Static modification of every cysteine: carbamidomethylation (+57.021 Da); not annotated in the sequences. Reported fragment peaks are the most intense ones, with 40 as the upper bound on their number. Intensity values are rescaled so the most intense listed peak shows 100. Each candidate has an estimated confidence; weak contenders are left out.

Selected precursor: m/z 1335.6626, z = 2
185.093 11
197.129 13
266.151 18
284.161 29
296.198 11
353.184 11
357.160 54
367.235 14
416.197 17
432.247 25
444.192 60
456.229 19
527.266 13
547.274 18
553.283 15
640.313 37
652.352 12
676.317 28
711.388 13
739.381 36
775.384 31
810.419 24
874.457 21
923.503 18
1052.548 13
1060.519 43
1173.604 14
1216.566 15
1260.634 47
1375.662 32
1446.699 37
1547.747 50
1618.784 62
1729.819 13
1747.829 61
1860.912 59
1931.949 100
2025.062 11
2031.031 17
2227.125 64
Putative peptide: SPVCPVVALEATADSLGEVVEDGEVK - 0.99
Modifications: only the fixed ones; Theoretical neutral mass: 2669.3106 Da; Explained intensity: 96%; Backbone bonds with an ion: 19 of 25; Species: Streptomyces rimosus; Order not shown by the fragments: S1-P2, P5-V6, G17-E18, G23-K26
Annotated peaks:
185.093 11 b2
197.129 13 int. PV
266.151 18 b3-H2O
284.161 29 b3
296.198 11 int. PVV
353.184 11 ?
357.160 54 int. PVC
367.235 14 int. PVVA
416.197 17 a4
432.247 25 y4
444.192 60 b4
456.229 19 int. VCPV
527.266 13 ?
547.274 18 y5
553.283 15 int. PVCPV
640.313 37 b6
652.352 12 int. PVCPVV
676.317 28 y6
711.388 13 a7
739.381 36 b7
775.384 31 y7
810.419 24 b8
874.457 21 y8
923.503 18 b9
1052.548 13 b10
1060.519 43 y10
1173.604 14 y11
1216.566 15 ?
1260.634 47 y12
1375.662 32 y13
1446.699 37 y14
1547.747 50 y15
1618.784 62 y16
1729.819 13 y17-H2O
1747.829 61 y17
1860.912 59 y18
1931.949 100 y19
2025.062 11 ?
2031.031 17 y20
2227.125 64 y22

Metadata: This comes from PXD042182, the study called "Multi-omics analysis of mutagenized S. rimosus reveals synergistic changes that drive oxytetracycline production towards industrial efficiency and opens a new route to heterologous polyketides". The sample was sourced from Streptomyces rimosus subsp. rimosus. Conditions of this sample: material: cells. The protease here was trypsin. Spectrometer: Q Exactive HF. Fragment peaks have been charge-reduced to 1+ wherever their charge could be determined.